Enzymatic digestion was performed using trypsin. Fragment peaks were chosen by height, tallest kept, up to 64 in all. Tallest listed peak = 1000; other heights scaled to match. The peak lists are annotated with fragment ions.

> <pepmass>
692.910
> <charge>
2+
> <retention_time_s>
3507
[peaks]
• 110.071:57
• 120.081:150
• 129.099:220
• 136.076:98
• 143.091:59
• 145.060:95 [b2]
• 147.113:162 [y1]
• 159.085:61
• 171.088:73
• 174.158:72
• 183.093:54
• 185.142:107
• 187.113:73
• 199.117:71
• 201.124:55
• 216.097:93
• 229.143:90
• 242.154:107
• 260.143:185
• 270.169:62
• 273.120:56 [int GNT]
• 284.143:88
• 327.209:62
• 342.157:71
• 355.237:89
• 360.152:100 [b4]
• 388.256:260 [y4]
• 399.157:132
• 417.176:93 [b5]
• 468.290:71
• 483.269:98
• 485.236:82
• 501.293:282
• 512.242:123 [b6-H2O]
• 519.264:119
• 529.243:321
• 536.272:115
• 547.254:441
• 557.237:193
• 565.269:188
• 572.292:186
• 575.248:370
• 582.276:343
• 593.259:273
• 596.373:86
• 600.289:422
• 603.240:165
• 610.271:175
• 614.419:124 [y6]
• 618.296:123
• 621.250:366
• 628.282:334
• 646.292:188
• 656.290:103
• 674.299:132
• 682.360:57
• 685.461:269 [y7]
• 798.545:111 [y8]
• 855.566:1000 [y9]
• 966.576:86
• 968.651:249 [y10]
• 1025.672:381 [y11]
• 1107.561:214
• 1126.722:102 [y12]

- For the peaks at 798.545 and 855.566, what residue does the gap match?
  The spacing of 57.021 matches glycine (G), whose residue mass is 57.021.

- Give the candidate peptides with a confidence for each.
  SGNTGIGLALIGAIK 0.99

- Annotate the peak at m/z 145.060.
  The ion b2 accounts for m/z 145.060: the first 2 residues (SG), charge 1+.